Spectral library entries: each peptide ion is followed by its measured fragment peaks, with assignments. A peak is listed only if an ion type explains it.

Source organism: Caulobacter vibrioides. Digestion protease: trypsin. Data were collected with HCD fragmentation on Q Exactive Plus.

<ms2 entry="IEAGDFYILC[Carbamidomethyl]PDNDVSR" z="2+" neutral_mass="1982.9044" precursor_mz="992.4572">
<mass_to_charge>215.139 243.134 262.149 327.130 361.220 373.137 476.246 590.288 667.305 802.368 962.397 1075.479 1188.573 1351.631</mass_to_charge>
<RelativeIntensity>15 54 10 8 28 9 9 38 9 100 92 92 57 32</RelativeIntensity>
<annotation>"a2" "b2" "y2" "int(PDN)" "y3" "int(EAGD)" "y4" "y5" "y11-H2O 2+" "y7" "y8" "y9" "y10" "y11"</annotation>
</ms2>
Confidence: 99%

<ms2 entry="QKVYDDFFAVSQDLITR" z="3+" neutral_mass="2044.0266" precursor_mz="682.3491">
<mass_to_charge>143.117 171.113 175.119 191.117 216.098 219.113 276.167 331.125 389.251 502.335 617.364 728.401 745.417 832.449 878.401 896.416 931.518 1002.560 1026.457 1114.523</mass_to_charge>
<RelativeIntensity>4 3 11 4 5 5 18 4 15 28 32 4 25 100 6 12 38 28 4 12</RelativeIntensity>
<annotation>"int(AV-CO)" "int(AV)" "y1" "int(FA-CO)" "int(SQ)" "int(FA)" "y2" "int(SQD)" "y3" "y4" "y5" "y6-NH3" "y6" "y7" "b7-H2O" "b7" "y8" "y9" "b8-NH3" "b9"</annotation>
</ms2>
Confidence: 99%